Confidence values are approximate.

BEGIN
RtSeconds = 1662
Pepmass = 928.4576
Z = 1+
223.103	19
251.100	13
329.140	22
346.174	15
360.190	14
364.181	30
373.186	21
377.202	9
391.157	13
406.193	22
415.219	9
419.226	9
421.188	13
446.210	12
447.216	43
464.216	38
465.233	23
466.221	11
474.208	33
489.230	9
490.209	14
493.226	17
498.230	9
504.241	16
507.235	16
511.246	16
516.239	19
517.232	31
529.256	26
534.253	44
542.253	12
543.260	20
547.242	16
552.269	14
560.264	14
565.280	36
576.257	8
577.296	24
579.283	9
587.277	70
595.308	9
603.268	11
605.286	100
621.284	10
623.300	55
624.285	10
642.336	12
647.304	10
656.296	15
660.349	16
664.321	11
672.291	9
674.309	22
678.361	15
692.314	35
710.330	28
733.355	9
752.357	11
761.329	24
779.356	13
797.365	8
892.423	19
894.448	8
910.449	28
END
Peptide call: SYLTSASSL
Match confidence: confident, 99%
Mods: none; Calculated mass: 927.4549 Da; Error: -5.0 ppm; Intensity explained: 41%; Bond coverage: 7 of 8; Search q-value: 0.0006; From protein: E3 ubiquitin-protein ligase UBR5 (UBR5, O95071); Residues: 1776-1784; Organism: Homo sapiens
Labelled peaks: 223.10: a2, 251.10: b2, 364.18: b3, 377.20: y4, 447.22: b4-H2O, 465.23: b4, 534.25: b5-H2O, 552.27: b5, 565.28: y6, 595.31: a6, 605.29: b6-H2O, 623.30: b6, 660.35: y7-H2O, 678.36: y7, 692.31: b7-H2O, 710.33: b7, 779.36: b8-H2O, 797.37: b8, 910.45: prec-H2O

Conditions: Derived from Homo sapiens. Sample conditions: material: pleural effusion cells; clinical group: epithelioid malignant pleural mesothelioma; extract: HLA class I peptides (W6/32 immunoprecipitation). Digestion enzyme: none used. The instrument used was Bruker Daltonics timsTOF series.